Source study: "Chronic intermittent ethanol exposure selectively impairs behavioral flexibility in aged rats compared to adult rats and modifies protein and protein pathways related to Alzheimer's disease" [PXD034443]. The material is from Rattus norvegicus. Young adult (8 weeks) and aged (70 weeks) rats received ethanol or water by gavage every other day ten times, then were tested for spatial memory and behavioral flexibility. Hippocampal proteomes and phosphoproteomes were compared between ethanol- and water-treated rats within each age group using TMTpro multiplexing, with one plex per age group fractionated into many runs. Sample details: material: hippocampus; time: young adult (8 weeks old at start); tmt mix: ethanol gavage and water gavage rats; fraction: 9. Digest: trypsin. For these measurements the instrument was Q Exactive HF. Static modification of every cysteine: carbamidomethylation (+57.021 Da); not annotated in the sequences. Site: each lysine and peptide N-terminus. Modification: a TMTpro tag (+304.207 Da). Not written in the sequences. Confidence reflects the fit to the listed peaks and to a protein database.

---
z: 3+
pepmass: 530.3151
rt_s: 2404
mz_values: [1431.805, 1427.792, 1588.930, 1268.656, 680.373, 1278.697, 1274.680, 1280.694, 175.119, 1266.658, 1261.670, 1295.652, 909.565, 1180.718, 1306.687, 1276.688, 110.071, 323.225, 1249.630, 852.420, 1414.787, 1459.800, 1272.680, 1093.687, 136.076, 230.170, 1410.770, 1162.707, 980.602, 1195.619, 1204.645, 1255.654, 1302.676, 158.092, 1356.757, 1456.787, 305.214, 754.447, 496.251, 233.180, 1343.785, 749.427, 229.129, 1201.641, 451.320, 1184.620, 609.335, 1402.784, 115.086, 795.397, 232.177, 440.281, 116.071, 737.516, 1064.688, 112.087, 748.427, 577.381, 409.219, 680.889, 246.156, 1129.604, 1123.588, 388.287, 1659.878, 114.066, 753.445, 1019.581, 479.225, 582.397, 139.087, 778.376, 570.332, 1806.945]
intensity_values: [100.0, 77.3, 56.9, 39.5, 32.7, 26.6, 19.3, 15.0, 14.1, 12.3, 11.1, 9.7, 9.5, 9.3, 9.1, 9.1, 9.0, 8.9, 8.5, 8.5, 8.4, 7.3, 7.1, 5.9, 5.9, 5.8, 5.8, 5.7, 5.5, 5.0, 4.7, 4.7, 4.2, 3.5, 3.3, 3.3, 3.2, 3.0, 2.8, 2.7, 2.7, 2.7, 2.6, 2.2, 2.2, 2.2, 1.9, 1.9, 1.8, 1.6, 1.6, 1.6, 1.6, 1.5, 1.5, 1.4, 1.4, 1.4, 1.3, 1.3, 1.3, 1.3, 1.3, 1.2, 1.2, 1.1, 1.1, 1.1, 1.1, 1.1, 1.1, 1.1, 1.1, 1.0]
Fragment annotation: 112.087: Imm-R-NH3; 136.076: Imm-Y; 158.092: y1-NH3; 175.119: y1; 229.129: y2-NH3; 246.156: y2; 305.214: cleaved tag; 409.219: y3; 479.225: y4-NH3; 496.251: y4; 609.335: y5; 680.373: y6; 737.516: b1; 778.376: y7-NH3; 795.397: y7; 852.420: y8; 909.565: b3; 980.602: b4; 1093.687: b5; 1162.707: b6-H2O; 1180.718: b6; 1343.785: b7; 1588.930: precursor
Rank 1: KGDAISYAR - firm
Modified residues: only the fixed ones
Formula: C58[13C]14H119N15[15N]4O20
Theoretical neutral mass: 1587.9230 Da
Explained intensity: 28%
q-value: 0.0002
Protein match: Calcium channel flower homolog (Cacfd1, D4A9I3)
Protein positions: 142-150
Species: Rattus norvegicus
Neutral mass: 1587.923 Da
Order not shown by the fragments: none